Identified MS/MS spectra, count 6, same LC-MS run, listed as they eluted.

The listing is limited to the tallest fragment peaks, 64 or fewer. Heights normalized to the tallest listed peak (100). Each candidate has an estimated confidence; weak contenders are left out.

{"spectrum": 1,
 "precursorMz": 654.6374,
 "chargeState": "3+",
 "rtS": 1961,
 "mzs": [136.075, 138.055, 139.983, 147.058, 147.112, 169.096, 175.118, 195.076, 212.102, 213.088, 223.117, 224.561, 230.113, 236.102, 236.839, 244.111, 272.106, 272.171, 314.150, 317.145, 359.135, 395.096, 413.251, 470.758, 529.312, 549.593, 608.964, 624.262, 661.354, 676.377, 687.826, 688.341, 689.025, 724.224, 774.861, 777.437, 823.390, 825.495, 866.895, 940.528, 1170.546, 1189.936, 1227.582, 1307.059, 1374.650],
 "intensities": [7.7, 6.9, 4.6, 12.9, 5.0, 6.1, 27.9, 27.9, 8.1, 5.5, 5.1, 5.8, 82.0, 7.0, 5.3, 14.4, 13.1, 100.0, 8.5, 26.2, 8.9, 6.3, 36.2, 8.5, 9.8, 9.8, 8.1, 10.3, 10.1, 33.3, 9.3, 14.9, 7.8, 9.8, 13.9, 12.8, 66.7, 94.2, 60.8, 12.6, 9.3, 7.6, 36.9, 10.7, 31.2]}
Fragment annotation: [(175.118, "y1"), (272.171, "y2"), (529.312, "y4"), (825.495, "y7"), (413.251, "y7++"), (940.528, "y8"), (470.758, "y8++"), (1227.582, "y11"), (1374.650, "y12"), (687.826, "y12++"), (774.861, "y13++"), (823.390, "y14++"), (866.895, "y15++"), (230.113, "b2"), (317.145, "b3"), (212.102, "b2-H2O"), (213.088, "b2-NH3"), (169.096, "int PA"), (244.111, "int PC(+71.04)-CO"), (272.106, "int PC(+71.04)"), (359.135, "int SPC(+71.04)")]
Matches:
  TQSPC(+71.04)FGDDDPAKKEPR, probability 0.99
Share of listed intensity explained: 73%
Backbone bonds with an ion: 10 of 16

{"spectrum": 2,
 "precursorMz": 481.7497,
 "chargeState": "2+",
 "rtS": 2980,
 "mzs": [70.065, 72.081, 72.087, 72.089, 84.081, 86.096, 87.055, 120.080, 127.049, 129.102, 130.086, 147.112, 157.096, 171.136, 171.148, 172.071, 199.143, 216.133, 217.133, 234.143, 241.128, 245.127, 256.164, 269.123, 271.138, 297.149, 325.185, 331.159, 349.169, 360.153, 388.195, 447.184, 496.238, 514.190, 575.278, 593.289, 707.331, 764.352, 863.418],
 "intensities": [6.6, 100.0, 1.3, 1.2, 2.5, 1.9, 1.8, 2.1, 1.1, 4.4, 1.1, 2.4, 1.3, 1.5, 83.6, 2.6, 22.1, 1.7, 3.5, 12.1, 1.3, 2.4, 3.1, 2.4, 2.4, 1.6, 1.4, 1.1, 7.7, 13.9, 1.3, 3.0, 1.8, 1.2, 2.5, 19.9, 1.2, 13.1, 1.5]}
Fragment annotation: [(147.112, "y1"), (234.143, "y2"), (349.169, "y3"), (496.238, "y4"), (593.289, "y5"), (297.149, "y5++"), (707.331, "y6"), (764.352, "y7"), (863.418, "y8"), (199.143, "b2"), (256.164, "b3"), (129.102, "y1-H2O"), (130.086, "y1-NH3"), (216.133, "y2-H2O"), (331.159, "y3-H2O"), (575.278, "y5-H2O"), (171.148, "a2"), (157.096, "int VG"), (172.071, "int GN"), (217.133, "int PF-CO"), (245.127, "int PF"), (269.123, "int GNP"), (271.138, "int VGN"), (360.153, "int PFD"), (447.184, "int PFDS"), (70.065, "immonium P"), (72.081, "immonium V"), (84.081, "immonium K-NH3"), (87.055, "immonium N"), (120.080, "immonium F")]
Matches:
  VVGNPFDSK, probability 0.99
Share of listed intensity explained: 96%
Backbone bonds with an ion: 8 of 8

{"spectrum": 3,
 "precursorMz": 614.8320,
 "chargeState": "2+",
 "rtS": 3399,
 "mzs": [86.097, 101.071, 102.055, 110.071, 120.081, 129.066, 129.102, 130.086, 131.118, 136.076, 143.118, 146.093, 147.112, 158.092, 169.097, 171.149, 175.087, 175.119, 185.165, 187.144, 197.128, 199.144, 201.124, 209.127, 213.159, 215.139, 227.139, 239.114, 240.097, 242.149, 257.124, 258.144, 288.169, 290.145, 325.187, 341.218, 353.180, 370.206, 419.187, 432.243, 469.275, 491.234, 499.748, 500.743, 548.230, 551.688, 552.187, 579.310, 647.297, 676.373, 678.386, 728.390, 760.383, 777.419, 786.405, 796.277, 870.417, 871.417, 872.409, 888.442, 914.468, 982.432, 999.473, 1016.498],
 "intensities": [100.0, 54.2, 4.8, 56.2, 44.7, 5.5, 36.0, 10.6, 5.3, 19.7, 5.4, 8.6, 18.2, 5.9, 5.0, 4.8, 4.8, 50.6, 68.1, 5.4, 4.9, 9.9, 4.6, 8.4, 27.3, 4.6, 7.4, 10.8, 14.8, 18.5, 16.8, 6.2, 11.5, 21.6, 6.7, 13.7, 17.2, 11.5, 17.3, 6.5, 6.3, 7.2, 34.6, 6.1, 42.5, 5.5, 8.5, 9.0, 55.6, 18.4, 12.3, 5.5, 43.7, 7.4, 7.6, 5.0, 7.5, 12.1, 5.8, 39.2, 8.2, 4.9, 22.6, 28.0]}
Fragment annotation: [(175.119, "y1"), (290.145, "y2"), (419.187, "y3"), (548.230, "y4"), (647.297, "y5"), (760.383, "y6"), (888.442, "y7"), (1016.498, "y8"), (213.159, "b2"), (341.218, "b3"), (469.275, "b4"), (158.092, "y1-NH3"), (871.417, "y7-NH3"), (999.473, "y8-NH3"), (499.748, "y8-H2O++"), (185.165, "a2"), (242.149, "int LQ"), (257.124, "int QQ"), (370.206, "int LQQ"), (86.097, "immonium L/I"), (101.071, "immonium Q"), (102.055, "immonium E")]
Matches:
  VLQQLVEEDR, probability 0.99
Share of listed intensity explained: 60%
Backbone bonds with an ion: 8 of 9

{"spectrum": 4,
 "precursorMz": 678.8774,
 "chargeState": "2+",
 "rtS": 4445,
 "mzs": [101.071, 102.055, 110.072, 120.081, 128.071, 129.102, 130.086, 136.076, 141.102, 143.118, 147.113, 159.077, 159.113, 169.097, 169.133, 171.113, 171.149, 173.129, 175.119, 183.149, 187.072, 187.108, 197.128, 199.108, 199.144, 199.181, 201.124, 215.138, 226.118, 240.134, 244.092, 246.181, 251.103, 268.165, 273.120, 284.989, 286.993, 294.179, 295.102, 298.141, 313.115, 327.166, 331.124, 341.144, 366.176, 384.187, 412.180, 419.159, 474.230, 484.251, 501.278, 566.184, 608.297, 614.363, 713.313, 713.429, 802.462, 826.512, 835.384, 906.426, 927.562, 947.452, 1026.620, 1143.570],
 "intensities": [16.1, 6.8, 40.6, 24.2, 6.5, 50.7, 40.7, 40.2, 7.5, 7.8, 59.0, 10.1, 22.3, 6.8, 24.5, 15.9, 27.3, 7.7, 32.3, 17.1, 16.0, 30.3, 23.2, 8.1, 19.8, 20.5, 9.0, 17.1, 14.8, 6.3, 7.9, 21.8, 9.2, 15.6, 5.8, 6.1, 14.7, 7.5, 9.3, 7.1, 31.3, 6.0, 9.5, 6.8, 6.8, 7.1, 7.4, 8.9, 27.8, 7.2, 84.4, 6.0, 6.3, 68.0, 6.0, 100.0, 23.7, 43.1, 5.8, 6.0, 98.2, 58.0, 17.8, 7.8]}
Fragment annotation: [(175.119, "y1"), (501.278, "y4"), (614.363, "y5"), (713.429, "y6"), (826.512, "y7"), (927.562, "y8"), (1026.620, "y9"), (187.072, "b2"), (244.092, "b3"), (331.124, "b4"), (484.251, "y4-NH3"), (313.115, "b4-H2O"), (412.180, "b5-H2O"), (159.077, "a2"), (327.166, "int PQT"), (101.071, "immonium Q")]
Matches:
  ADGSVTLVLPQTR, probability 0.99
Share of listed intensity explained: 40%
Backbone bonds with an ion: 9 of 12

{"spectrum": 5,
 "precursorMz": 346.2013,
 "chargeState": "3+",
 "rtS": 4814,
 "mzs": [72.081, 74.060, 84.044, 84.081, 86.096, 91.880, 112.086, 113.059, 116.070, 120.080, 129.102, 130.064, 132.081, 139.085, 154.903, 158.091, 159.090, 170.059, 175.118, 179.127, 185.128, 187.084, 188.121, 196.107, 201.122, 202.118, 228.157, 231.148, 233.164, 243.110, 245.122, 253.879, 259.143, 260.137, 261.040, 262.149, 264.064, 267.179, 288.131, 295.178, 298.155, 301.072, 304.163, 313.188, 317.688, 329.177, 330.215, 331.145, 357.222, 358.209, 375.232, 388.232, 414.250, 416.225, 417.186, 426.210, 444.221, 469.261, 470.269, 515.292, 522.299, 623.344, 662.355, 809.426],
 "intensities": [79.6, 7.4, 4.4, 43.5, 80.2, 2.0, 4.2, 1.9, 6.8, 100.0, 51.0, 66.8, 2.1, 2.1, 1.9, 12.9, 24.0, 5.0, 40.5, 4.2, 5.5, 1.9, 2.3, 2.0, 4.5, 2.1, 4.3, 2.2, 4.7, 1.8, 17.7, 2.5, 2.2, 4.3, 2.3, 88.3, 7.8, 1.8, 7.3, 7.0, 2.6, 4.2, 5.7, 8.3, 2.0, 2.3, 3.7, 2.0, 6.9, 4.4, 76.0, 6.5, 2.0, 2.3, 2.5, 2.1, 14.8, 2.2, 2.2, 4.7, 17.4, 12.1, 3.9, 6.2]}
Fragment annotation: [(175.118, "y1"), (262.149, "y2"), (375.232, "y3"), (188.121, "y3++"), (522.299, "y4"), (623.344, "y5"), (809.426, "y6"), (469.261, "y7++"), (414.250, "b3"), (515.292, "b4"), (662.355, "b5"), (388.232, "b6++"), (158.091, "y1-NH3"), (245.122, "y2-NH3"), (357.222, "y3-H2O"), (358.209, "y3-NH3"), (201.122, "int LS"), (260.137, "int WT-CO"), (288.131, "int WT"), (416.225, "int KWT"), (72.081, "immonium V"), (74.060, "immonium T"), (84.081, "immonium K-NH3"), (86.096, "immonium L/I"), (112.086, "immonium R-NH3"), (120.080, "immonium F"), (159.090, "immonium W")]
Matches:
  VKWTFLSR, probability 0.99
Share of listed intensity explained: 73%
Backbone bonds with an ion: 7 of 7

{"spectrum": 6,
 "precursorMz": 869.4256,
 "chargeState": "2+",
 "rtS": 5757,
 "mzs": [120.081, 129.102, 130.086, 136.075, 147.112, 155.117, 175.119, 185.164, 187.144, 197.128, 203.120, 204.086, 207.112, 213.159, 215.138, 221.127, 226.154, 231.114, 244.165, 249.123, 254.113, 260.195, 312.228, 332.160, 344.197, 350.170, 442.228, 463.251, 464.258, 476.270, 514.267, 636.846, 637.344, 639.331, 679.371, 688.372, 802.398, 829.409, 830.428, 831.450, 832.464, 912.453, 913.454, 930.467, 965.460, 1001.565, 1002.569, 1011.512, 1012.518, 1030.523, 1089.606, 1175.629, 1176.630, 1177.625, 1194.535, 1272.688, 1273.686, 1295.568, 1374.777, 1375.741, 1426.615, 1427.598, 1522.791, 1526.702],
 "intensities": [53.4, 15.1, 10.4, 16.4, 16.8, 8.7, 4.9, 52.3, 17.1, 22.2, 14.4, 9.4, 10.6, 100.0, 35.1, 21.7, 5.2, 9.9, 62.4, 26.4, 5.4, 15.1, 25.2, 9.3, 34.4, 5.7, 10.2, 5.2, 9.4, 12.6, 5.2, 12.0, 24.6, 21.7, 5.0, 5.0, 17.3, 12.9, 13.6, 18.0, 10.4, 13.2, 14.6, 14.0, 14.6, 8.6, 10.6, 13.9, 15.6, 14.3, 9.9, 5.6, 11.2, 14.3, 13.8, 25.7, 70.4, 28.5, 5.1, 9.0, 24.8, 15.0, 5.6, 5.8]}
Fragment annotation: [(147.112, "y1"), (260.195, "y2"), (476.270, "y4"), (639.331, "y5"), (802.398, "y6"), (965.460, "y7"), (1194.535, "y9"), (1295.568, "y10"), (1426.615, "y11"), (213.159, "b2"), (312.228, "b3"), (129.102, "y1-H2O"), (130.086, "y1-NH3"), (185.164, "a2"), (332.160, "int VMT"), (344.197, "int LVM"), (136.075, "immonium Y")]
Matches:
  VLVMTNDYYYTDIK, probability 0.99
Share of listed intensity explained: 37%
Backbone bonds with an ion: 10 of 13

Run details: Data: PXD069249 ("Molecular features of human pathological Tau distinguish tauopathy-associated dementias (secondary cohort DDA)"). This one is from Homo sapiens. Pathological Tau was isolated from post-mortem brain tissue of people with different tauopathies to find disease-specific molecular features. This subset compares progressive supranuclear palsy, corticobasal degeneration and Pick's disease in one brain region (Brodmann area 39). Brain homogenised, sarkosyl-insoluble fraction isolated, FASP digestion with trypsin, C18 desalting; nanoLC (120 min gradient, C18) on Q Exactive, label-free DDA with HCD. Experimental condition: material: brain tissue, Brodmann area 39; extract: sarkosyl-insoluble fraction; clinical group: corticobasal degeneration. Protease used: trypsin. Data were collected with HCD fragmentation on Q Exactive HF.